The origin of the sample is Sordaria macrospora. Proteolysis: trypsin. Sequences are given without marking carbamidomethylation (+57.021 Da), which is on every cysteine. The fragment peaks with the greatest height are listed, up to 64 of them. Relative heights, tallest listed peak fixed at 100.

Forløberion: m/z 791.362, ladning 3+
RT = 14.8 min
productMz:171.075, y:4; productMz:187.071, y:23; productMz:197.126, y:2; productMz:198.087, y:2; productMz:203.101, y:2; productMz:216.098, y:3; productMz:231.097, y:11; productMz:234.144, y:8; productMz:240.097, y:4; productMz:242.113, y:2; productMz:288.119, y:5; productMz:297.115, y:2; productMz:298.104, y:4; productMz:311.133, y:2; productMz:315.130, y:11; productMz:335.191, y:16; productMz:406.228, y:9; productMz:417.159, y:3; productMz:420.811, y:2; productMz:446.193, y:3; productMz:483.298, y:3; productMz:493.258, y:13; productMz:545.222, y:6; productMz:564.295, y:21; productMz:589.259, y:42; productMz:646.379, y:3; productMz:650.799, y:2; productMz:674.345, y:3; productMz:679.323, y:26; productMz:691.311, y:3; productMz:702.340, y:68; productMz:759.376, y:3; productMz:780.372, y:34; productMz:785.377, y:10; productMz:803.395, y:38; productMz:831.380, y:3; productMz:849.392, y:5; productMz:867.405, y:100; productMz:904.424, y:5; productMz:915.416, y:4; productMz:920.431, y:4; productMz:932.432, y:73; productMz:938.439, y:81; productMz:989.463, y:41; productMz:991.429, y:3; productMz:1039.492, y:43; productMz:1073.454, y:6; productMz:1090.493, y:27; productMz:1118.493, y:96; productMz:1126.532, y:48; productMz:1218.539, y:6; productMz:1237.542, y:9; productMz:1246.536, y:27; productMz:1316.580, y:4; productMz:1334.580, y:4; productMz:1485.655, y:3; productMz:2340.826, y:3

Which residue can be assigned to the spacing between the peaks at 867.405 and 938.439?
Difference 71.034, in line with alanine (A) (residue mass 71.037).

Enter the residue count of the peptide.
The peptide has 23 residues.

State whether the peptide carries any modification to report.
None to report.

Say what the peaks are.
187.071 int. EG
198.087 int. QS-18
203.101 int. TE-28
216.098 int. QS
231.097 int. TE
234.144 y2
288.119 int. TEG
315.130 int. GEQ
335.191 y3
406.228 y4
417.159 int. TEGE
493.258 y5
564.295 y6
589.259 b5
674.345 a6
679.323 y7
702.340 b6
780.372 y8
785.377 b7-18
803.395 b7
849.392 y9-18
867.405 y9
915.416 b8-17
920.431 y10-18
932.432 b8
938.439 y10
989.463 b9
1039.492 y11
1090.493 a10
1118.493 b10
1126.532 y12
1237.542 y13-17
1246.536 b11

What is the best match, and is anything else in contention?
#1 SRDTEITEGEQSTASTDASATSK, probability 99%